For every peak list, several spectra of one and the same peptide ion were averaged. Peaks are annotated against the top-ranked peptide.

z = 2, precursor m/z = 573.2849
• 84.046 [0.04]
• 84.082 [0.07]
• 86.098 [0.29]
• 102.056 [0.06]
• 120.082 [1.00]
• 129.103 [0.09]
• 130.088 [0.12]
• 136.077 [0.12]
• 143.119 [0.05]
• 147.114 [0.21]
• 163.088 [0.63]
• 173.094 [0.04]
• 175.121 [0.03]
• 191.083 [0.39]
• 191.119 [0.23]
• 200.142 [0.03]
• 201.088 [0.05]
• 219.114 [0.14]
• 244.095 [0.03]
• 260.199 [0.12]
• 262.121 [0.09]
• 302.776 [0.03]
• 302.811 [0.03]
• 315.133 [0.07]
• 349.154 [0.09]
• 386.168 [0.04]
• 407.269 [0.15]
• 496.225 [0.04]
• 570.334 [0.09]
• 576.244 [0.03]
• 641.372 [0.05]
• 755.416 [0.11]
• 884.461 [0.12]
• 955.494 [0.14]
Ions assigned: 147.114 (y1), 260.199 (y2), 407.269 (y3), 570.334 (y4), 641.372 (y5), 755.416 (y6), 884.461 (y7), 955.494 (y8), 191.083 (b1), 262.121 (b2), 576.244 (b5), 129.103 (y1-H2O), 130.088 (y1-NH3), 163.088 (a1), 173.094 (int AE-CO), 201.088 (int AE), 244.095 (int EN), 315.133 (int AEN), 349.154 (int NAY), 386.168 (int AENA), 496.225 (int NAYF), 84.046 (imm. E-H2O), 84.082 (imm. K-NH3), 86.098 (imm. L/I), 102.056 (imm. E), 120.082 (imm. F), 136.077 (imm. Y)
Leading candidate: [Carbamyl]-FAENAYFIK
Chance of being right: 99%
Modifications: carbamylation on the N-terminus
Molecular formula: C55H76N12O15
Calculated mass: 1144.5553 Da
Bond coverage: 8 of 8
From protein: Tryptophanase (tnaA, P0A853)

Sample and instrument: Sample origin: Escherichia coli. The technique used to fragment the peptides was HCD.